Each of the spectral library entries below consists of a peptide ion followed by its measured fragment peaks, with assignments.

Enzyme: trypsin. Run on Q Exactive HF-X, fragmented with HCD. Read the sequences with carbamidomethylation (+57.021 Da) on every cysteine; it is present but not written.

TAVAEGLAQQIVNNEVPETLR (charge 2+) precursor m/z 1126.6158
-----
120.083 : 67
125.291 : 63
133.088 : 31
173.095 : 51 [b2]
175.122 : 102 [y1]
191.121 : 89
201.090 : 26 [internal AE]
219.116 : 135
243.137 : 34
244.169 : 72 [a3]
272.164 : 66 [b3]
288.208 : 35 [y2]
300.936 : 34
314.176 : 29
343.204 : 54 [b4]
345.221 : 35
348.160 : 192
371.197 : 30 [internal AVAE]
388.236 : 26
389.257 : 61 [y3]
390.208 : 26
454.236 : 29 [b5-H2O]
461.246 : 150
472.246 : 40 [b5]
511.257 : 49 [b6-H2O]
513.311 : 26
529.269 : 50 [b6]
532.320 : 33
560.316 : 80
614.364 : 48 [a7]
615.355 : 1000 [y5]
624.344 : 64 [b7-H2O]
642.356 : 90 [b7]
695.384 : 58 [b8-H2O]
713.394 : 71 [b8]
714.423 : 128 [y6]
841.452 : 49 [b9]
843.473 : 44 [y7]
955.612 : 67
957.513 : 71 [y8]
969.515 : 74 [b10]
1071.559 : 181 [y9]
1082.595 : 70 [b11]
1094.568 : 27
1108.576 : 32
1170.628 : 199 [y10]
1181.629 : 34
1189.664 : 63
1251.695 : 94
1283.714 : 114 [y11]
1343.775 : 26
1344.781 : 30
1359.196 : 44
1394.754 : 27 [y12-NH3]
1408.747 : 44
1409.707 : 35
1411.774 : 101 [y12]
1499.881 : 34
1522.809 : 35 [y13-NH3]
1539.833 : 108 [y13]
1605.815 : 37
1606.812 : 41
1610.873 : 102 [y14]
1780.978 : 35 [y16]
-----
Confidence: near certain, 99%